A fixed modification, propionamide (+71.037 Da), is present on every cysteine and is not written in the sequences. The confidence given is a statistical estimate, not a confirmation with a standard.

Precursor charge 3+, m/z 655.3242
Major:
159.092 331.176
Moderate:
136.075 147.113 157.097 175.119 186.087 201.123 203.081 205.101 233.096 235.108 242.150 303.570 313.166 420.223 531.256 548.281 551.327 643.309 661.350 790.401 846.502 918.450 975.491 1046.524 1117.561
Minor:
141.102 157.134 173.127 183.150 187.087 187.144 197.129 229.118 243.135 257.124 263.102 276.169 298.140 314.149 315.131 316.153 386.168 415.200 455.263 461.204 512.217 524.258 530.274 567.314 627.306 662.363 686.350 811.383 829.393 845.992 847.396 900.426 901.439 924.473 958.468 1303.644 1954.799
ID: TMLDSLWAAGQELQAW[+15.9949]K - 0.75
Peak identities: {"y1": 147.11, "y3": 420.22, "y4": 548.28, "y6": 790.40, "y8": 975.49, "y9": 1046.52, "y10": 1117.56, "y11": 1303.64, "b2": 233.10, "b4": 461.20, "b7": 847.40, "b8": 918.45, "y2-H2O": 331.18, "y4-H2O": 530.27, "y4-NH3": 531.26, "y7-NH3": 901.44, "y8-NH3": 958.47, "b6-H2O": 643.31, "b7-H2O": 829.39, "b8-H2O": 900.43, "a2": 205.10, "internal-AGQ": 257.12, "internal-GQE": 315.13, "internal-AGQE": 386.17, "imm. W": 159.09}

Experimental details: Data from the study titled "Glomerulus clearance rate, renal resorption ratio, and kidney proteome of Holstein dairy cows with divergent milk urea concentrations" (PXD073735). The biological material was derived from Bos taurus. Conditions of this sample: strain: German Holstein; material: kidney cortex and medulla; medium: total mixed ration, 15% crude protein. The peptides come from proteins digested with trypsin. Tandem mass spectra were obtained on Q Exactive HF.